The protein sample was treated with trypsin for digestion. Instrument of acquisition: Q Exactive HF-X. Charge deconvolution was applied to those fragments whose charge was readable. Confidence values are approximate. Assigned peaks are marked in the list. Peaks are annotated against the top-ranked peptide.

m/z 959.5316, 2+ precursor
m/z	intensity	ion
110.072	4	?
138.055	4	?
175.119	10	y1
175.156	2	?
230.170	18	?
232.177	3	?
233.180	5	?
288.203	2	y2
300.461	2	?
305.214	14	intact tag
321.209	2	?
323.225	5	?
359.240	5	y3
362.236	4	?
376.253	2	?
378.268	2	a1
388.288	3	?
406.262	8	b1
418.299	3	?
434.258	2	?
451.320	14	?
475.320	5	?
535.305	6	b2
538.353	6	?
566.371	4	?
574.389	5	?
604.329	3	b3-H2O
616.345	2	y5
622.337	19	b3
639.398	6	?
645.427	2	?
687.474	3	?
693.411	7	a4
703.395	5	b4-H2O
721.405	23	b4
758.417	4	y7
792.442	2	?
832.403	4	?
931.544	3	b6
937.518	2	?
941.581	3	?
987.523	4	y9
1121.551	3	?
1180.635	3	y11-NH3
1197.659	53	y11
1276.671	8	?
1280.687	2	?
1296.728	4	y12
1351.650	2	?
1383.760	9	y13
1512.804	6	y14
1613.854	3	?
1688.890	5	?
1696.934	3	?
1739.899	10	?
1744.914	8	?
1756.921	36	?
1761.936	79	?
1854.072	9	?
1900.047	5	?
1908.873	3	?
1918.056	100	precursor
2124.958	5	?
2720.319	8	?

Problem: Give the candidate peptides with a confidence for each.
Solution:
* [+304.2071]-TESVPLTQAAQEALR, probability 0.99